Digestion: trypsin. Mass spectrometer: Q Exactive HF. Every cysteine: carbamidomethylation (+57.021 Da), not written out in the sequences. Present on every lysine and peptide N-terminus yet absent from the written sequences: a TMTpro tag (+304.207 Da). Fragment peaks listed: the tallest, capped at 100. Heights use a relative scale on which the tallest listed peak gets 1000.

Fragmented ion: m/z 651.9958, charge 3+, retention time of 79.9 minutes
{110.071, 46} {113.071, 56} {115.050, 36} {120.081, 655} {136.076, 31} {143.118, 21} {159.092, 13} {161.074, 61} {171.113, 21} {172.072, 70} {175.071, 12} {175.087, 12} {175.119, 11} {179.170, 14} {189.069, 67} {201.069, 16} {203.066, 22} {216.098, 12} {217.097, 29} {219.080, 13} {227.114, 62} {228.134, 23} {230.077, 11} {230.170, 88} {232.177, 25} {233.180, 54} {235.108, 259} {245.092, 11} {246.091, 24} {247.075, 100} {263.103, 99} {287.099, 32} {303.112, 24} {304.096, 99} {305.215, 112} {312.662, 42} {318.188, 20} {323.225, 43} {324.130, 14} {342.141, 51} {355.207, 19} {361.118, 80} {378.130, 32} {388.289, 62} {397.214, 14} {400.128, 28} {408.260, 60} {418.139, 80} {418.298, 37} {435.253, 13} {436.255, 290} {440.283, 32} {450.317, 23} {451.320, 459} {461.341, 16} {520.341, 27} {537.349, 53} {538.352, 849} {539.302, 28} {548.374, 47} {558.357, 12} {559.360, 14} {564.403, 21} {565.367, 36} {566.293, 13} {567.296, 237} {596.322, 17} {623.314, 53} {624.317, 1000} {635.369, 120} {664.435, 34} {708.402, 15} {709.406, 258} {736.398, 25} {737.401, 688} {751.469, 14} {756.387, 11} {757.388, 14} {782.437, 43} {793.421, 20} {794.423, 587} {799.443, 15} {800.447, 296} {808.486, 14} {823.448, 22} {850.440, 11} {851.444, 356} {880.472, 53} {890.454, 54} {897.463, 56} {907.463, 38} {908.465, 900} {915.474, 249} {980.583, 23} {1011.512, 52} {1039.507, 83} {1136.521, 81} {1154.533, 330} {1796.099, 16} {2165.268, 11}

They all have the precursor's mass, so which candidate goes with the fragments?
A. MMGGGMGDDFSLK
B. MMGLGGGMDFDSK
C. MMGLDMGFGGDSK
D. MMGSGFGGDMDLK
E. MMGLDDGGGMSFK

Choose B, MMGLGGGMDFDSK. b and y ions with a match: 5 for A, 13 for B, 6 for C, 5 for D and 5 for E.

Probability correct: 99%
Peak assignments: int. GG (115.050); imm(F) (120.081); int. GL-CO (143.118); int. MG-CO (161.074); int. GL (171.113); int. GGG (172.072); int. DS-CO (175.071); int. MG (189.069); int. DS (203.066); int. MD-CO (219.080); int. GLG (228.134); int. DF-CO (235.108); int. GGM (246.091); int. MD (247.075); int. DF (263.103); int. GGGM (303.112); int. GMD (304.096); cleaved tag (305.215); y3-H2O²⁺ (318.188); int. GGMD (361.118); int. DFD (378.130); a1 (408.260); b1 (436.255); y1 (451.320); y2-H2O (520.341); y2 (538.352); a2 (539.302); b2 (567.296); a3 (596.322); b3 (624.317); y3-H2O (635.369); a4 (709.406); b4 (737.401); y4-H2O (782.437); b5 (794.423); y4 (800.447); a6 (823.448); b6 (851.444); a7 (880.472); b7-H2O (890.454); y5-H2O (897.463); b7 (908.465); y5 (915.474); a8 (1011.512); b8 (1039.507); b9-H2O (1136.521); b9 (1154.533)